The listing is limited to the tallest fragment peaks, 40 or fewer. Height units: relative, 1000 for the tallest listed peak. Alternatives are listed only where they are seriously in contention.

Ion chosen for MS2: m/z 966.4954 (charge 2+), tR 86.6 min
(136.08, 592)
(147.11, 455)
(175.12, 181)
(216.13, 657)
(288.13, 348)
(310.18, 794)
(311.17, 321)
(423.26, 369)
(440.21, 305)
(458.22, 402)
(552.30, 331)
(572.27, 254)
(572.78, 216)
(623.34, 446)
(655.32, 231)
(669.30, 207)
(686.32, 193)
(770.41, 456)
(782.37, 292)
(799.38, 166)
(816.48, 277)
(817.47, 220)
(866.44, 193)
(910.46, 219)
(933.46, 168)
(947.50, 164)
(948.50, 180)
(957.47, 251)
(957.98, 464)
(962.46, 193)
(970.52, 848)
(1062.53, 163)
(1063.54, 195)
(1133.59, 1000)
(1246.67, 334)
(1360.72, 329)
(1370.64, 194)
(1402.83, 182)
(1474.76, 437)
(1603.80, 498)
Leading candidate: [+42.0106]-ASKENNLYSLFAELYK
Confidence: confident
Elemental formula: C89H134N20O28; Theoretical neutral mass: 1930.9676 Da; Precursor error: +4.5 ppm; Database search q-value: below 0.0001; Observed mass: 1930.976 Da
Assignments: 136.08 immonium Y | 147.11 y1 | 216.13 internal SK | 310.18 y2 | 311.17 b3-H2O | 423.26 y3 | 440.21 b4-H2O | 458.22 b4 | 552.30 y4 | 572.27 b5 | 572.78 b10-H2O++ | 623.34 y5 | 655.32 b11++ | 770.41 y6 | 782.37 b7-NH3 | 799.38 b7 | 866.44 y14++ | 957.98 parent-NH3++ | 962.46 b8 | 970.52 y8 | 1133.59 y9 | 1246.67 y10 | 1360.72 y11 | 1474.76 y12 | 1603.80 y13

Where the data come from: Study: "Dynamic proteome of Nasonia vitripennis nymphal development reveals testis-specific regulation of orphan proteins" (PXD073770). The material is from Nasonia vitripennis. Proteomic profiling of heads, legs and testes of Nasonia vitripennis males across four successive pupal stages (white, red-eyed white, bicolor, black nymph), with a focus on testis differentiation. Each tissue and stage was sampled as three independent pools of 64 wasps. Protease used: trypsin. MS used: Q Exactive HF.